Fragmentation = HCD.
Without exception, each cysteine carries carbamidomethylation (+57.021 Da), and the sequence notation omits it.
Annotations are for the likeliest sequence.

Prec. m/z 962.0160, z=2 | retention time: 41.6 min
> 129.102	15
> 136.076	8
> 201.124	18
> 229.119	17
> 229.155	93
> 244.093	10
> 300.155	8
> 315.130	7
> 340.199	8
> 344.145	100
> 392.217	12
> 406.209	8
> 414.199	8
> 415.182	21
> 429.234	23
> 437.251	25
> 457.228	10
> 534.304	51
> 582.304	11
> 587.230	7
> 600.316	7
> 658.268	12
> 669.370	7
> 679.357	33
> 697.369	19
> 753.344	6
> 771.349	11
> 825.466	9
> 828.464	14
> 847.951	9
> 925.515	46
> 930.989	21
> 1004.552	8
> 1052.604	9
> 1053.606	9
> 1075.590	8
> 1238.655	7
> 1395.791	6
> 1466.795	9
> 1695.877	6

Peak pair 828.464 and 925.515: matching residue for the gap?
The match is proline (P): gap 97.051, residue mass 97.053.

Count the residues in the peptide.
18 amino acid residues.

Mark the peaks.
229.155 y2 +PI | 392.217 y3 +Y | 828.464 y7 | 925.515 y8 +P | 1053.606 y9 +K | 1466.795 y14 | 229.119 b2 +ID | 344.145 b3 +D | 457.228 b4 +I | 771.349 b8 | 847.951 b16^2+ | 753.344 b8-18 | 201.124 a2 | 429.234 a4 | 244.093 int(ADG) | 300.155 int(DIA) | 315.130 int(ADGA) | 340.199 int(PNK) | 406.209 int(NKY) | 415.182 int(DDIA) | 437.251 int(PPNK) | 534.304 int(PPPNK) | 600.316 int(PPNKY) | 697.369 int(PPPNKY) | 136.076 Imm-Y

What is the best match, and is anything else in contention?
* IDDIADGAVKPPPNKYPI, probability 99%